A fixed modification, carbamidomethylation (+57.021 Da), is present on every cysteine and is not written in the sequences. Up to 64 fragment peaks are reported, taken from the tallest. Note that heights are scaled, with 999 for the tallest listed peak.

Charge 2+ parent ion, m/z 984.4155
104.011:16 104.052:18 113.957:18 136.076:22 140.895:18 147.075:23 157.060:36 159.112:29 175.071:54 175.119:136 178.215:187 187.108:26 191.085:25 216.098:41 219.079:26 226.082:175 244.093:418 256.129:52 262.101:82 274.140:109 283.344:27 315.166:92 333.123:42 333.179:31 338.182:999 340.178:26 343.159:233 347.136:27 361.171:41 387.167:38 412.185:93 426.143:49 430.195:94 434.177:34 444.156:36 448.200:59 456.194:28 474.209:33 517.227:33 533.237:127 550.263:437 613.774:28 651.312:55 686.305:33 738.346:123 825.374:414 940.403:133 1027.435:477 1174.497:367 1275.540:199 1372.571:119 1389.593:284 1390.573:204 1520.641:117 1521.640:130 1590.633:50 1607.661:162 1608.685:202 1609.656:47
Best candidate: SSSVSMNTFSDSSTPDYR - 0.99
PTMs: none; Chemical formula: C80H122N22O34S; Calculated monoisotopic mass: 1966.8215 Da; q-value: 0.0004; Neutral mass: 1966.816 Da; Order not fixed by the main ion series: P15-D16
Peak labels: 104.052 imm. M, 136.076 imm. Y, 147.075 a2, 157.060 b2-H2O, 159.112 int SV-CO, 175.071 b2, 175.119 y1, 187.108 int SV, 191.085 int SM-CO, 216.098 int NT, 219.079 int SM, 244.093 b3-H2O, 256.129 int SSV-H2O, 262.101 b3, 274.140 int SSV, 333.123 int SMN, 333.179 a4, 338.182 y2, 343.159 b4-H2O, 347.136 int MNT, 361.171 b4, 430.195 b5-H2O, 448.200 b5, 533.237 y4-NH3, 550.263 y4, 651.312 y5, 686.305 y12-H2O²⁺, 738.346 y6, 825.374 y7, 940.403 y8, 1027.435 y9, 1174.497 y10, 1275.540 y11, 1372.571 y12-NH3, 1389.593 y12, 1520.641 y13, 1521.640 y13 13C, 1590.633 y14-NH3, 1607.661 y14, 1608.685 y14 13C

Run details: Conditions of this sample: run type: standard; material: synthetic tryptic peptide pool. MS2 spectra: HCD, acquired on Orbitrap Fusion ETD. The sample consists of synthetic peptides.